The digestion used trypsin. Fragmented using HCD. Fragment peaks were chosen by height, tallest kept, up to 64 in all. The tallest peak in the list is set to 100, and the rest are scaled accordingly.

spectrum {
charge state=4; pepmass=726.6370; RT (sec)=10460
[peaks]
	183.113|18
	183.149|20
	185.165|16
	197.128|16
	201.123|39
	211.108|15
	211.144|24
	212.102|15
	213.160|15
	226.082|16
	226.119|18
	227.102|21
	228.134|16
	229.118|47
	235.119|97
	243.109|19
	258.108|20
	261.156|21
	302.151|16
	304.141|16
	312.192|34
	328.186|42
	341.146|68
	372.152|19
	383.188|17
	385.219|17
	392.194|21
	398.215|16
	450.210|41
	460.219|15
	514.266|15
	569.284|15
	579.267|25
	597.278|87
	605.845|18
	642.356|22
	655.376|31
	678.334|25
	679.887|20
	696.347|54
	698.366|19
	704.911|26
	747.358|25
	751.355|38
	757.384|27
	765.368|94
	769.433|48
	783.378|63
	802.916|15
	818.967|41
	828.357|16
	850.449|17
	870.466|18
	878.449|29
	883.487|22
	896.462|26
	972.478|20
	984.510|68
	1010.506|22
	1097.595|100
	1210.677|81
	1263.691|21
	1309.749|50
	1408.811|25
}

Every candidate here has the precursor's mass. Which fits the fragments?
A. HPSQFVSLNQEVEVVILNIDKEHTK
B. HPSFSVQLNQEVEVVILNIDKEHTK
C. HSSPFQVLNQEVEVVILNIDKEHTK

HPSQFVSLNQEVEVVILNIDKEHTK, listed as A. Ion types: b and y; matched: 24 for A, 21 for B and 20 for C.

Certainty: secure
Fragment assignments: internal SL-H2O = 183.113, internal VI-CO = 185.165, internal SL = 201.123, internal EV-H2O = 211.108, internal VI = 213.160, internal LN = 228.134, internal EV = 229.118, b2 = 235.119, internal NQ = 243.109, internal QE = 258.108, b3-H2O = 304.141, internal VEV = 328.186, internal NQE = 372.152, b7-H2O²⁺ = 383.188, y3 = 385.219, b7²⁺ = 392.194, b4 = 450.210, internal PSQF = 460.219, y4 = 514.266, a5 = 569.284, b5-H2O = 579.267, b5 = 597.278, y10²⁺ = 605.845, y5 = 642.356, y11²⁺ = 655.376, b6-H2O = 678.334, b6 = 696.347, y12²⁺ = 704.911, y6 = 757.384, b7-H2O = 765.368, y13²⁺ = 769.433, b7 = 783.378, y14²⁺ = 818.967, y7 = 870.466, b8-H2O = 878.449, y15²⁺ = 883.487, b8 = 896.462, y8 = 984.510, b9 = 1010.506, y9 = 1097.595, y10 = 1210.677, y11 = 1309.749, y12 = 1408.811